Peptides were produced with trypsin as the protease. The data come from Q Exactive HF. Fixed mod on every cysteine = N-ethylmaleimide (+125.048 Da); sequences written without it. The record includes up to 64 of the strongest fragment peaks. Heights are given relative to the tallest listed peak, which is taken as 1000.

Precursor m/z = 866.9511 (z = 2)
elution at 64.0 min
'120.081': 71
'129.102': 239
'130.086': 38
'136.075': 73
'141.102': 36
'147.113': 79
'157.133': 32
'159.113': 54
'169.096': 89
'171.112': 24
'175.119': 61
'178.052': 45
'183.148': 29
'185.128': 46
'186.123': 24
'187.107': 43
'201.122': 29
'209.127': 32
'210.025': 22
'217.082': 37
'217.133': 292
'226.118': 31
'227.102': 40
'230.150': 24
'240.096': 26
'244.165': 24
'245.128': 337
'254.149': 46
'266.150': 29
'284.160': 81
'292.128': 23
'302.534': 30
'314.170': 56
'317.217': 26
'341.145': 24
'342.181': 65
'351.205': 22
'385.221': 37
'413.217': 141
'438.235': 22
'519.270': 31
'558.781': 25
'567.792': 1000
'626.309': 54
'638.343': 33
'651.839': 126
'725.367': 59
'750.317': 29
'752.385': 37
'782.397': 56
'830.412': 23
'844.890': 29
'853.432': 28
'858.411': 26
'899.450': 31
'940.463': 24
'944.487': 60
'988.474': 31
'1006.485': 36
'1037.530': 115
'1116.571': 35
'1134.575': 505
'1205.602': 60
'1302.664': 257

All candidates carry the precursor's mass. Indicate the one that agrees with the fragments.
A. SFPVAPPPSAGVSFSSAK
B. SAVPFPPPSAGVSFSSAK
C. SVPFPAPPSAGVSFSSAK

C, peptide SVPFPAPPSAGVSFSSAK.

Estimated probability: 99%
Matched peaks:
147.113  y1
626.309  y6
782.397  y8
853.432  y9
940.463  y10
1037.530  y11
519.270  y11 2+
1134.575  y12
567.792  y12 2+
1205.602  y13
1302.664  y14
651.839  y14 2+
725.367  y15 2+
187.107  b2
284.160  b3
129.102  y1-H2O
130.086  y1-NH3
201.122  y2-NH3
1116.571  y12-H2O
558.781  y12-H2O 2+
169.096  b2-H2O
266.150  b3-H2O
413.217  b4-H2O
159.113  a2
217.133  internal-PF-CO
245.128  internal-PF
342.181  internal-PFP
120.081  imm F